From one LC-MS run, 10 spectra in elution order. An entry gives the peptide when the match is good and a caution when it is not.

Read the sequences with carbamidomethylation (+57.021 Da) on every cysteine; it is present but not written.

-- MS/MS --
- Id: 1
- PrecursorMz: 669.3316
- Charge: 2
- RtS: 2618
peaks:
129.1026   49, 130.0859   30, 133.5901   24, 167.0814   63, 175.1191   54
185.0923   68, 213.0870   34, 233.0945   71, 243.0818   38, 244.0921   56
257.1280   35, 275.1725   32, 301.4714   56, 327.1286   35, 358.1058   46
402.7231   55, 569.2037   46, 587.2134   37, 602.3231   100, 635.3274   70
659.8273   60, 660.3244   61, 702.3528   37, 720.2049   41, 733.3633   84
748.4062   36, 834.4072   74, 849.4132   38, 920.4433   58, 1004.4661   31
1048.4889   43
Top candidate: SSREEIFAQNR with an M+1 precursor
Certainty: 99%
Mods: none | Chemical formula: C55H89N19O20 | Backbone bonds with an ion: 6 of 10
Matched peaks: 175.1191 is y1+ | 635.3274 is y5+ | 659.8273 is p-H2O++ | 660.3244 is p-NH3++ | 702.3528 is b6+ | 748.4062 is y6+ | 849.4132 is b7+ | 920.4433 is b8+ | 1048.4889 is b9+

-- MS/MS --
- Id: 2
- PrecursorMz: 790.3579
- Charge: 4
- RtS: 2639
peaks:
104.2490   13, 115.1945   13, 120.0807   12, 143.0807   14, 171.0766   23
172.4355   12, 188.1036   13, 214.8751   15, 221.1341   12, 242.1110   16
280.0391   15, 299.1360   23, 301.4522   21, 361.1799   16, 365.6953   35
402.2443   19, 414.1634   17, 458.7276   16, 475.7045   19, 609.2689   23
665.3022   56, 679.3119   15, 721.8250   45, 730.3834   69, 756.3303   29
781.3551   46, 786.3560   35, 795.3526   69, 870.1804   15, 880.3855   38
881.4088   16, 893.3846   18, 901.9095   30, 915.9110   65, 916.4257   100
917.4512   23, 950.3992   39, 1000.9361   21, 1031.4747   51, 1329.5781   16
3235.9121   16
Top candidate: GGP(ox)GERGEHGPP(ox)GPAGFP(ox)GAP(ox)GQNGEP(ox)GAKGER
Certainty: 35%
Not ruled out: something unlisted (confidence 65%)
Matched peaks: 120.0807 is immonium F | 143.0807 is int. GP(ox)-CO | 171.0766 is int. GP(ox) | 242.1110 is int. P(ox)GA | 299.1360 is int. P(ox)GQ | 361.1799 is y3+ | 365.6953 is y7++ | 414.1634 is b5+ | 458.7276 is y9++ | 475.7045 is b10++ | 609.2689 is b13++ | 721.8250 is b16++ | 730.3834 is y7+ | 756.3303 is b8+ | 786.3560 is b17-H2O++ | 795.3526 is b17++ | 880.3855 is b19++ | 893.3846 is b9+ | 915.9110 is b20++ | 950.3992 is b10+ | 1000.9361 is b22++

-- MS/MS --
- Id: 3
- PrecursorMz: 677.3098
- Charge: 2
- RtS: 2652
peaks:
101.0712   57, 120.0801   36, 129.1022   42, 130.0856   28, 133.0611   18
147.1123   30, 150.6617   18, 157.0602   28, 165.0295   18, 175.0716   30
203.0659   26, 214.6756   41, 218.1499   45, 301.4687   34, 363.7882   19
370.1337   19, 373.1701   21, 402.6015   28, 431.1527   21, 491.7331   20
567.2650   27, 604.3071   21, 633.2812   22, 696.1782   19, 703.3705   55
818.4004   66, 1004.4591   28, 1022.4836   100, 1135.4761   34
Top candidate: SDQGFDVDRDAK with an M+1 precursor
Certainty: 99%
Mods: none | Chemical formula: C55H85N17O23 | Backbone bonds with an ion: 8 of 11
Matched peaks: 101.0712 is immonium Q | 120.0801 is immonium F | 129.1022 is y1-H2O+ | 130.0856 is y1-NH3+ | 147.1123 is y1+ | 175.0716 is a2+ | 203.0659 is b2+ | 218.1499 is y2+ | 370.1337 is b4-H2O+ | 567.2650 is y10-NH3++ | 604.3071 is y5+ | 633.2812 is y11++ | 703.3705 is y6+ | 818.4004 is y7+ | 1022.4836 is y9+ | 1135.4761 is b10+

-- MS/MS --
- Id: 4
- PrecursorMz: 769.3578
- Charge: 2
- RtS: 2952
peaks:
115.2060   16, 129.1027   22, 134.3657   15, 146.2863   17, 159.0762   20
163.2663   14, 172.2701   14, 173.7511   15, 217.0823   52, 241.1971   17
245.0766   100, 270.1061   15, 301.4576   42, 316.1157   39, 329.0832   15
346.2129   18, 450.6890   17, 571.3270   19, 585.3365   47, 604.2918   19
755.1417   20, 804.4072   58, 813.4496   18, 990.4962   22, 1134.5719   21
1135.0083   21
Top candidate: DEASGSSVTVEEAQK with an M+1 precursor
Certainty: 99%
Mods: none | Chemical formula: C61H101N17O29 | Backbone bonds with an ion: 7 of 14
Matched peaks: 129.1027 is y1-H2O+ | 159.0762 is int. AS | 217.0823 is a2+ | 245.0766 is b2+ | 316.1157 is b3+ | 346.2129 is y3+ | 604.2918 is y5+ | 804.4072 is y7+ | 990.4962 is y9+ | 1134.5719 is y11+

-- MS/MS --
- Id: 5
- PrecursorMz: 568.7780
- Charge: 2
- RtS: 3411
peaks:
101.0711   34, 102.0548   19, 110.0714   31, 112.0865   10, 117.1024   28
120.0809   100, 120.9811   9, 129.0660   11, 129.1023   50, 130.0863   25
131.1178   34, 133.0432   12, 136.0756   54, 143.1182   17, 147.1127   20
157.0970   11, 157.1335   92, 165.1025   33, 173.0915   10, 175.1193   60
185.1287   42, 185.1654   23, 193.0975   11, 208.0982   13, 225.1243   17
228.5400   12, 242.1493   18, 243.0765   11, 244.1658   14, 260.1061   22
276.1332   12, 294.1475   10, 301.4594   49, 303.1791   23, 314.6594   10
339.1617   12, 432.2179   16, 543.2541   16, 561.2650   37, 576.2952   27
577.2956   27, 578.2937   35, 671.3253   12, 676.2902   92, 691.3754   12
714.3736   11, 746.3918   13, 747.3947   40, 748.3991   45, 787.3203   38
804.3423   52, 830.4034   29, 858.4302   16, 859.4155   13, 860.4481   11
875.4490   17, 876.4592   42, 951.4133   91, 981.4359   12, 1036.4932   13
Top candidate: AIFQDEEQR with an M+1 precursor
Certainty: 90%
Mods: none | Chemical formula: C48H74N14O18 | Backbone bonds with an ion: 7 of 8
Matched peaks: 101.0711 is immonium Q | 102.0548 is immonium E | 112.0865 is immonium R-NH3 | 120.0809 is immonium F | 157.1335 is a2+ | 175.1193 is y1+ | 185.1287 is b2+ | 303.1791 is y2+ | 432.2179 is y3+ | 543.2541 is y4-H2O+ | 561.2650 is y4+ | 676.2902 is y5+ | 787.3203 is y6-NH3+ | 804.3423 is y6+ | 951.4133 is y7+

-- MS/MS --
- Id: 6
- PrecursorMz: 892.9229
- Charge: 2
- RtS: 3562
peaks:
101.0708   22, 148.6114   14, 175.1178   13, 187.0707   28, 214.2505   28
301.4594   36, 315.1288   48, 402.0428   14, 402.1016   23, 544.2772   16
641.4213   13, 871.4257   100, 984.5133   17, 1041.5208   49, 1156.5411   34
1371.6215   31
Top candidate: GEQVSQN(deam)GLPTEQGSPR
Certainty: 90%
Mods: deamidation on N7 | Chemical formula: C72H117N23O30 | Backbone bonds with an ion: 9 of 16
Matched peaks: 101.0708 is immonium Q | 175.1178 is y1+ | 187.0707 is b2+ | 315.1288 is b3+ | 544.2772 is y5+ | 871.4257 is y8+ | 984.5133 is y9+ | 1041.5208 is y10+ | 1156.5411 is y11+ | 1371.6215 is y13+

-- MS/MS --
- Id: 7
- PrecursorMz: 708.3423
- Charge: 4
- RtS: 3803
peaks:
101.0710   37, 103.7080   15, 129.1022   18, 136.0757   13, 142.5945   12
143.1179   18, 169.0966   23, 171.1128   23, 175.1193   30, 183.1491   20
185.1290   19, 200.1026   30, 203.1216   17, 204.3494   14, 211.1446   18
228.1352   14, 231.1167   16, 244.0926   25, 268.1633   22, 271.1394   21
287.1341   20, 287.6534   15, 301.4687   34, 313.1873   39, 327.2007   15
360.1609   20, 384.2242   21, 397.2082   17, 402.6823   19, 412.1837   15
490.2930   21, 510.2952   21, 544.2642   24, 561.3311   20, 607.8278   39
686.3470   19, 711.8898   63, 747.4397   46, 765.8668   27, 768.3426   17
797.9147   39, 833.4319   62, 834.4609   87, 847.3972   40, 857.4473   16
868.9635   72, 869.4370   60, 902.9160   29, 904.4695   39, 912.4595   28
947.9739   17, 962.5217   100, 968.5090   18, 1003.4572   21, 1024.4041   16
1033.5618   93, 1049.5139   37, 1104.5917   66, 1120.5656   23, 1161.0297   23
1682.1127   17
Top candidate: LPAVEPSDQAQYLCHAHSSAGQHVAR with an M+1 precursor
Certainty: 80%
Not ruled out: something unlisted (confidence 20%)
Matched peaks: 101.0710 is immonium Q | 136.0757 is immonium Y | 175.1193 is y1+ | 183.1491 is a2+ | 211.1446 is b2+ | 510.2952 is b5+ | 765.8668 is y14++ | 847.3972 is y15++ | 902.9160 is y16-NH3++ | 912.4595 is y9+ | 1049.5139 is y10+ | 1120.5656 is y11+

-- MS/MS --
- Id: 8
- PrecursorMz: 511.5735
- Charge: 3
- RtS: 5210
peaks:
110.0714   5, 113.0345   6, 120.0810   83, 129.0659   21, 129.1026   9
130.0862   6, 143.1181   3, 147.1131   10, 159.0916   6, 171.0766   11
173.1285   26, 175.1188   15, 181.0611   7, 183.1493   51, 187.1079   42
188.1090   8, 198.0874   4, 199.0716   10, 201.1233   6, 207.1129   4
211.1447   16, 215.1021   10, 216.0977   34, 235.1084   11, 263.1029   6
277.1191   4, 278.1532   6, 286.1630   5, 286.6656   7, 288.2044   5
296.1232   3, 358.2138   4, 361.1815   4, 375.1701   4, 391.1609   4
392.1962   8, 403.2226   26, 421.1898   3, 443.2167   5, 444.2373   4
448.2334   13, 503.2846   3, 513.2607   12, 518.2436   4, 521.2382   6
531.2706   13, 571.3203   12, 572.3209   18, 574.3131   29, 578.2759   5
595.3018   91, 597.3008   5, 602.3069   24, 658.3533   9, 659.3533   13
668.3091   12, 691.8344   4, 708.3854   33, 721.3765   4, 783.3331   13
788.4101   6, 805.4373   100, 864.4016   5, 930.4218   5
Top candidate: RMVGSAFDFENMK with an M+1 precursor
Certainty: 99%
Mods: none | Chemical formula: C66H102N18O20S2 | Backbone bonds with an ion: 9 of 12 | Protein: Rab GDP dissociation inhibitor (GDI1, A0A287BJD1)
Matched peaks: 120.0810 is immonium F | 129.1026 is y1-H2O+ | 130.0862 is y1-NH3+ | 147.1131 is y1+ | 198.0874 is int. GSA-H2O | 216.0977 is int. GSA | 278.1532 is y2+ | 375.1701 is y3-NH3+ | 391.1609 is int. FEN | 392.1962 is y3+ | 444.2373 is b4+ | 513.2607 is b5-H2O+ | 521.2382 is y4+ | 531.2706 is b5+ | 574.3131 is a6+ | 602.3069 is b6+ | 668.3091 is y5+ | 783.3331 is y6+ | 864.4016 is b8+

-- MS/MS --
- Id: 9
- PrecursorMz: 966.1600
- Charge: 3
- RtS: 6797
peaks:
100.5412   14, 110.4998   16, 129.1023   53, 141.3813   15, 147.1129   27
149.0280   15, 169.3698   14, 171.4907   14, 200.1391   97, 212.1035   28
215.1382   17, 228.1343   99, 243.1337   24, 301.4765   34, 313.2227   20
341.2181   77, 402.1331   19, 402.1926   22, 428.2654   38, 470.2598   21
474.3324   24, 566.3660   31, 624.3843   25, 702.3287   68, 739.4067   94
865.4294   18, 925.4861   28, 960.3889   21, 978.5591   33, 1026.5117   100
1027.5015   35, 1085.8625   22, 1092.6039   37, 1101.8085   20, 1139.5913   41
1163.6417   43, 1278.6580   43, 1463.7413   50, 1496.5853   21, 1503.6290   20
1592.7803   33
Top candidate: RVATPVDWKN(deam)GDSVMVLPNIPEEEAK with an M+1 precursor
Certainty: 60%
Not ruled out: RVATPVDWKNGDSVMVLPNIPEEEAK with an M+2 precursor (confidence 25%)
The 1 Da shift has two readings: isotope or deamidation.
Matched peaks, assuming the first: 129.1023 is y1-H2O+ | 147.1129 is y1+ | 200.1391 is y2-H2O+ | 428.2654 is b4+ | 624.3843 is b6+ | 702.3287 is y6+ | 739.4067 is b7+ | 925.4861 is b8+ | 1026.5117 is y9+ | 1139.5913 is y10+

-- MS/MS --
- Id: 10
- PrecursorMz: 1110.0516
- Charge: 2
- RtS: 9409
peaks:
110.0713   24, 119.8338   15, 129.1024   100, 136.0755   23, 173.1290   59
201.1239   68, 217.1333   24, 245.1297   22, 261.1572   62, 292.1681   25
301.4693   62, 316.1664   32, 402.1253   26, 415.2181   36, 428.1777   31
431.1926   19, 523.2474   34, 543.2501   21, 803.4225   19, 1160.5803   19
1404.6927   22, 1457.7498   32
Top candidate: DTGTAPFAPSLEDINNVLESK with an M+1 precursor
Certainty: 60%
Not ruled out: something unlisted (confidence 40%)
Matched peaks: 129.1024 is y1-H2O+ | 428.1777 is b5-H2O+ | 543.2501 is b6+ | 803.4225 is y7+ | 1160.5803 is y10+ | 1457.7498 is y13+

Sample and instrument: Species of origin: Sus scrofa domesticus. Peptides were generated by digestion with trypsin. Precursors were fragmented using HCD; instrument: Q Exactive HF.